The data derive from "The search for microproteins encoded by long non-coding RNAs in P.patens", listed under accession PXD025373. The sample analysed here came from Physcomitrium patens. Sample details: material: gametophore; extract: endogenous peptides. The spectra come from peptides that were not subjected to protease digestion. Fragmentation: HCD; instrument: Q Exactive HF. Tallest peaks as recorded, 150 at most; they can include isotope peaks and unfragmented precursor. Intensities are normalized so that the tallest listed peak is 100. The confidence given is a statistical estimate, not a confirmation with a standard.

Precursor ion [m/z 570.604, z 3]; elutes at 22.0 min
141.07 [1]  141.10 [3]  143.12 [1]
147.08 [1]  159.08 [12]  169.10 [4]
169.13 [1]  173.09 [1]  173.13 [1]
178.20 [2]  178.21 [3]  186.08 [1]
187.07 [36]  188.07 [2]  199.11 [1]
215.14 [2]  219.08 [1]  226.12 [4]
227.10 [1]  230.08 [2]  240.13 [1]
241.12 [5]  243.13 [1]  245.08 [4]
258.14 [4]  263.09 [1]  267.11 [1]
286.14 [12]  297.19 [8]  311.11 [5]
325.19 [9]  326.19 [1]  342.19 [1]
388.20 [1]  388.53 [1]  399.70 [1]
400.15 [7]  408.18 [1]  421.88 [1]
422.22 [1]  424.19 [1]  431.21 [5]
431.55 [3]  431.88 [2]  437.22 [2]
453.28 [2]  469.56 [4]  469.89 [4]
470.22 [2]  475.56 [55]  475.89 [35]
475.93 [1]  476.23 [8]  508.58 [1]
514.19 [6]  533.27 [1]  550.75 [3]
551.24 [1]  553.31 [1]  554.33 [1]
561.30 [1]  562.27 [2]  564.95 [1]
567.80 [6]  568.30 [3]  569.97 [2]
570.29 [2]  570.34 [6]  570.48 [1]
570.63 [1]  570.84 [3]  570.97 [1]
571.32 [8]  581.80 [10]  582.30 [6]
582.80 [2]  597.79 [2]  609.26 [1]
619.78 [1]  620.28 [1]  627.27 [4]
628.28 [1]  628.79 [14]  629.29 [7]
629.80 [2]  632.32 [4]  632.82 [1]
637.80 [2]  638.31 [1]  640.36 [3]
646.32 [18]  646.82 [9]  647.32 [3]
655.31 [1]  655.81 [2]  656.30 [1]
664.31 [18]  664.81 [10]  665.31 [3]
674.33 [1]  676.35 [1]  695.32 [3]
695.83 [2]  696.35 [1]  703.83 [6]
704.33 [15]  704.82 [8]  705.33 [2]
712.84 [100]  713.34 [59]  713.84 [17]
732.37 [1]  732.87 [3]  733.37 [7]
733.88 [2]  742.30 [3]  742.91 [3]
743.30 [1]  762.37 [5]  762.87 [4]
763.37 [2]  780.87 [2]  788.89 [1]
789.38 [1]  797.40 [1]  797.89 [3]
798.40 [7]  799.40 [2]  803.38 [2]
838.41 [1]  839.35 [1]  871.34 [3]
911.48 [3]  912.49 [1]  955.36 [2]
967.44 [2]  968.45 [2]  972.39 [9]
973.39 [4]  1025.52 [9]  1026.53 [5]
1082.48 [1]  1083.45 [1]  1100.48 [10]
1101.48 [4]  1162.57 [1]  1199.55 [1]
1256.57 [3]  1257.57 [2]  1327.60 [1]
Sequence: DAVPAGVKTEDINHED
Estimated confidence: 0.99
PTMs: none
Protein match: Plastocyanin, chloroplastic (PETE, Q9SXW9)
Location: 115-130
Species: Physcomitrium patens
Fragment ions:
m/z 141.10: int. PA-CO
m/z 159.08: a2
m/z 169.10: int. PA
m/z 187.07: b2
m/z 188.07: b2 iso1
m/z 226.12: int. PAG
m/z 245.08: y2-H2O
m/z 258.14: a3
m/z 263.09: y2
m/z 267.11: int. HE
m/z 286.14: b3
m/z 325.19: int. VPAG
m/z 326.19: int. VPAG iso1
m/z 400.15: y3
m/z 453.28: int. PAGVK
m/z 475.56: y13+++
m/z 475.89: y13+++ iso1
m/z 476.23: y13+++ iso2
m/z 508.58: y14+++
m/z 514.19: y4
m/z 550.75: y9++
m/z 554.33: int. PAGVKT
m/z 609.26: y5-H2O
m/z 619.78: y11-H2O++
m/z 620.28: y11-NH3++
m/z 627.27: y5
m/z 628.28: y5 iso1
m/z 628.79: y11++
m/z 629.29: y11++ iso1
m/z 629.80: y11++ iso2
m/z 655.31: y12-H2O++
m/z 664.31: y12++
m/z 664.81: y12++ iso1
m/z 665.31: y12++ iso2
m/z 703.83: y13-H2O++
m/z 704.33: y13-NH3++
m/z 704.82: y13-NH3++ iso1
m/z 705.33: y13-NH3++ iso2
m/z 712.84: y13++
m/z 713.34: y13++ iso1
m/z 713.84: y13++ iso2
m/z 742.30: y6
m/z 743.30: y6 iso1
m/z 762.37: y14++
m/z 762.87: y14++ iso1
m/z 763.37: y14++ iso2
m/z 788.89: b15++
m/z 789.38: y15-NH3++
m/z 797.89: y15++
m/z 871.34: y7
m/z 955.36: y8-NH3
m/z 972.39: y8
m/z 973.39: y8 iso1
m/z 1082.48: y9-H2O
m/z 1083.45: y9-NH3
m/z 1100.48: y9
m/z 1101.48: y9 iso1
m/z 1199.55: y10
m/z 1256.57: y11
m/z 1257.57: y11 iso1
m/z 1327.60: y12